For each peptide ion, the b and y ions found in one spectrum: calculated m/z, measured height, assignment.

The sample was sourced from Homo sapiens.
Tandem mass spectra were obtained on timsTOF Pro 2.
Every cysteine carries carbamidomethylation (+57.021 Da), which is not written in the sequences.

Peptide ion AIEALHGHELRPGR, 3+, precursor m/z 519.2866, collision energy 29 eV
	185.128  18 b2
	299.693  42 y5²⁺
	314.171  22 b3
	329.193  8 y3
	364.214  19 y6²⁺
	385.208  10 b4
	432.744  19 y7²⁺
	461.254  88 y8²⁺
	529.784  92 y9²⁺
	586.326  53 y10²⁺
	598.378  15 y5
	614.333  13 b11²⁺
	621.844  100 y11²⁺
	635.351  8 b6
	686.366  80 y12²⁺
	691.370  26 b13²⁺
	692.373  4 b7
	727.421  10 y6
	742.908  8 y13²⁺
	829.432  4 b8
	864.480  15 y7
	921.501  9 y8

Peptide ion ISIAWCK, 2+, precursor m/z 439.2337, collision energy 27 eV
	201.123  31 b2
	307.143  100 y2
	493.223  53 y3
	564.260  32 y4
	764.376  41 y6

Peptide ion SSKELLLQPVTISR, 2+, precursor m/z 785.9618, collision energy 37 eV
	303.166  65 b3
	432.209  14 b4
	476.283  38 y4
	545.293  56 b5
	658.377  81 b6
	672.404  100 y6
	771.461  52 b7
	800.462  49 y7
	899.520  53 b8
	913.547  75 y8
	996.572  13 b9
	1026.631  65 y9
	1139.715  66 y10
	1268.757  61 y11

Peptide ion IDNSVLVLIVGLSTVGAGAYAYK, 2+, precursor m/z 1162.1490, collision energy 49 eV
	381.213  38 y3
	430.193  52 b4
	529.262  88 b5
	544.277  38 y4
	642.346  21 b6
	672.335  88 y6
	741.414  40 b7
	743.372  17 y7
	800.394  19 y8
	854.498  43 b8
	967.582  21 b9
	1000.510  71 y10
	1087.542  21 y11
	1200.626  17 y12
	1236.756  40 b12
	1257.647  100 y13
	1323.788  41 b13
	1356.716  71 y14
	1469.800  62 y15

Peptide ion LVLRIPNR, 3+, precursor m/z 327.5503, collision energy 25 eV
	384.746  70 y6²⁺
	386.215  100 y3
	434.280  34 y7²⁺
	482.345  56 b4
	499.299  44 y4

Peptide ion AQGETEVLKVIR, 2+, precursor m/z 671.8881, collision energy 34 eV
	257.124  78 b3
	288.203  32 y2
	386.167  77 b4
	387.271  97 y3
	487.215  47 b5
	515.366  100 y4
	628.450  38 y5
	727.519  46 y6
	828.410  15 b8
	856.561  58 y7
	957.609  92 y8
	1143.673  82 y10

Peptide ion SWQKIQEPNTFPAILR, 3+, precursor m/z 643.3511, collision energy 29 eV
	274.119  8 b2
	450.732  28 b7²⁺
	499.259  39 b8²⁺
	514.798  30 y9²⁺
	569.377  100 y5
	606.804  34 b10²⁺
	643.356  39 b5
	716.445  18 y6
	763.938  19 y13²⁺
	771.415  7 b6
	817.493  26 y7
	827.967  19 y14²⁺
	900.457  17 b7
	931.536  27 y8
	1028.589  8 y9
	1111.553  9 b9
	1398.774  41 y12

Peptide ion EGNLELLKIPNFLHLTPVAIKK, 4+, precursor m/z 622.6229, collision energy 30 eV
	275.208  86 y2
	301.114  51 b3
	503.824  26 y9²⁺
	633.900  46 y11²⁺
	655.450  49 y6
	739.448  100 y13²⁺
	756.498  13 y7
	769.409  15 b7
	795.990  41 y14²⁺
	869.582  53 y8
	916.580  71 y16²⁺
	1006.641  54 y9
	1481.836  31 b13

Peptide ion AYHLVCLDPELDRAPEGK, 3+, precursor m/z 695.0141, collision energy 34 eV
	329.188  47 y6²⁺
	333.177  8 y3
	372.167  63 b3
	430.230  31 y4
	443.243  29 y8²⁺
	485.251  53 b4
	486.734  8 b8²⁺
	556.291  100 y10²⁺
	584.319  37 b5
	613.804  13 y11²⁺
	657.368  31 y6
	670.346  49 y12²⁺
	744.350  6 b6
	750.362  64 y13²⁺
	772.395  19 y7
	799.896  13 y14²⁺
	827.406  32 b14²⁺
	856.438  44 y15²⁺
	857.434  19 b7
	875.933  29 b15²⁺
	885.479  22 y8
	924.967  33 y16²⁺
	940.454  14 b16²⁺
	972.461  55 b8
	1006.499  7 y17²⁺
	1014.521  6 y9
	1111.574  17 y10
	1198.556  15 b10
	1226.601  7 y11
	1311.640  6 b11
	1339.685  16 y12
	1598.784  28 y14

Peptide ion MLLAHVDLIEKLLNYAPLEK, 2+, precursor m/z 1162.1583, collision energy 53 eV
	245.132  92 b2
	276.155  32 y2
	429.253  76 b4
	486.292  100 y4
	557.329  13 y5
	566.312  59 b5
	665.380  43 b6
	720.393  18 y6
	780.407  13 b7
	834.436  16 y7
	893.491  28 b8
	1060.604  29 y9
	1376.797  14 b12
	1430.825  14 y12
	1658.936  21 y14

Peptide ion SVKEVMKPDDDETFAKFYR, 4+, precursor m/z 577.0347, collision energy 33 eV
	338.182  58 y2
	444.245  47 b4
	485.251  100 y3
	543.314  90 b5
	613.346  73 y4
	646.301  100 y10²⁺
	674.354  90 b6
	684.383  61 y5
	703.815  95 y11²⁺
	752.341  78 y12²⁺
	831.451  44 y6
	931.443  86 y15²⁺
	932.499  73 y7
	1061.542  83 y8
	1291.595  97 y10

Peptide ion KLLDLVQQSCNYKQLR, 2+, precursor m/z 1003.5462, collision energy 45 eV
	355.270  31 b3
	416.262  100 y3
	470.297  65 b4
	583.381  11 b5
	682.450  24 b6
	810.508  26 b7
	821.463  11 y6
	938.567  12 b8
	1025.599  27 b9
	1068.526  44 y8
	1196.584  28 y9
	1324.643  11 y10
	1423.711  34 y11
	1462.736  12 b12
	1651.822  58 y13

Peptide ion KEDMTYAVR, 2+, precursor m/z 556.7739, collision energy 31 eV
	258.145  22 b2
	345.224  42 y3
	373.172  55 b3
	504.212  6 b4
	508.288  85 y4
	609.336  45 y5
	740.376  91 y6
	855.403  100 y7
	938.429  37 b8
	984.445  57 y8